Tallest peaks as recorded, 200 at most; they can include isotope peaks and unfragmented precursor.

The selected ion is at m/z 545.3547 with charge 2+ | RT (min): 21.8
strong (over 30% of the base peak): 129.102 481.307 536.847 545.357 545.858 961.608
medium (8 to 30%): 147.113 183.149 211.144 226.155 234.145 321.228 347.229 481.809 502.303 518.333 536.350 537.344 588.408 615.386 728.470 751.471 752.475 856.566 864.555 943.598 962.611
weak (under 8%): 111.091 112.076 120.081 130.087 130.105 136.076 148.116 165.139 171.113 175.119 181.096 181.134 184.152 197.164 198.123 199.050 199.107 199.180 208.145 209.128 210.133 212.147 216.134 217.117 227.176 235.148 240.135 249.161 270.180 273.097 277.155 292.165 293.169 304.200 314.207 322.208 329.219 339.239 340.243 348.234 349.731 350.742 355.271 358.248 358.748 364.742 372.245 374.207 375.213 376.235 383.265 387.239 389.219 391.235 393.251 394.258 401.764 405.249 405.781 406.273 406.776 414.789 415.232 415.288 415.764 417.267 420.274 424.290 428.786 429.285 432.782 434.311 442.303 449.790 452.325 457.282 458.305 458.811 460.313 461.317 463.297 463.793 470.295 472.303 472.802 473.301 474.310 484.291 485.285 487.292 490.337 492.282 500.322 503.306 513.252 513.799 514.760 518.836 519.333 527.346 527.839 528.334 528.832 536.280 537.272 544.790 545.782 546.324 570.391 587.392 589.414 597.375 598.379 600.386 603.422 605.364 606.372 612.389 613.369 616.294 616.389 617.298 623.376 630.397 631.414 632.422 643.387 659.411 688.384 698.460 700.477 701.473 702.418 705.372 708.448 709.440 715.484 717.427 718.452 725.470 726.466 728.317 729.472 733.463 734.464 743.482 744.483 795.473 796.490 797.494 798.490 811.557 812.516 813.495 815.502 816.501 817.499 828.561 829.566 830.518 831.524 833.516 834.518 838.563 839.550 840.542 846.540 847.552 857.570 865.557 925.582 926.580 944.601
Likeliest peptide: KPIYKIISK
Match probability: 99%
Mods: none
Formula: C53H92N12O12
Precursor mass error: -0.8 ppm
Explained intensity: 87%
Backbone bonds with an ion: 8 of 8
Ions assigned: [(129.102, "y1-H2O"), (130.087, "y1-NH3"), (130.105, "y1-H2O iso1"), (136.076, "immonium Y"), (147.113, "y1"), (148.116, "y1 iso1"), (183.149, "int PI-CO"), (184.152, "int PI-CO iso1"), (199.180, "int II-CO"), (208.145, "b2-H2O"), (209.128, "b2-NH3"), (210.133, "b2-NH3 iso1"), (211.144, "int PI"), (212.147, "int PI iso1"), (216.134, "y2-H2O"), (217.117, "y2-NH3"), (226.155, "b2"), (227.176, "int II"), (234.145, "y2"), (235.148, "y2 iso1"), (249.161, "int IY-CO"), (277.155, "int IY"), (292.165, "int YK"), (293.169, "int YK iso1"), (314.207, "int IIS"), (321.228, "b3-H2O"), (329.219, "y3-H2O"), (339.239, "b3"), (340.243, "b3 iso1"), (347.229, "y3"), (348.234, "y3 iso1"), (355.271, "int KII"), (372.245, "b6^2+"), (374.207, "int PIY"), (375.213, "int PIY iso1"), (376.235, "y6^2+"), (405.249, "int IYK"), (420.274, "b7-NH3^2+"), (428.786, "b7^2+"), (429.285, "b7^2+ iso1"), (432.782, "y7^2+"), (442.303, "y4-H2O"), (460.313, "y4"), (461.317, "y4 iso1"), (463.297, "b8-H2O^2+"), (463.793, "b8-NH3^2+"), (472.303, "b8^2+"), (472.802, "b8^2+ iso1"), (473.301, "b8^2+ iso2"), (474.310, "a4"), (481.307, "y8^2+"), (481.809, "y8^2+ iso1"), (484.291, "b4-H2O"), (502.303, "b4"), (503.306, "b4 iso1"), (518.333, "int IYKI"), (519.333, "int IYKI iso1"), (536.350, "prec-H2O^2+"), (536.847, "prec-NH3^2+"), (537.344, "prec-NH3^2+ iso1"), (545.357, "prec^2+"), (545.858, "prec^2+ iso1"), (588.408, "y5"), (589.414, "y5 iso1"), (612.389, "b5-H2O"), (613.369, "b5-NH3"), (615.386, "int PIYKI"), (616.389, "int PIYKI iso1"), (630.397, "b5"), (715.484, "a6"), (725.470, "b6-H2O"), (728.470, "int PIYKII"), (729.472, "int PIYKII iso1"), (733.463, "y6-H2O"), (734.464, "y6-H2O iso1"), (743.482, "b6"), (744.483, "b6 iso1"), (751.471, "y6"), (752.475, "y6 iso1"), (838.563, "b7-H2O"), (846.540, "y7-H2O"), (856.566, "b7"), (857.570, "b7 iso1"), (864.555, "y7"), (865.557, "y7 iso1"), (925.582, "b8-H2O"), (926.580, "b8-H2O iso1"), (943.598, "b8"), (944.601, "b8 iso1"), (961.608, "y8"), (962.611, "y8 iso1")]

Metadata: The sample: run type: standard. Dissociation method: HCD. Sample: chemically synthesised peptides.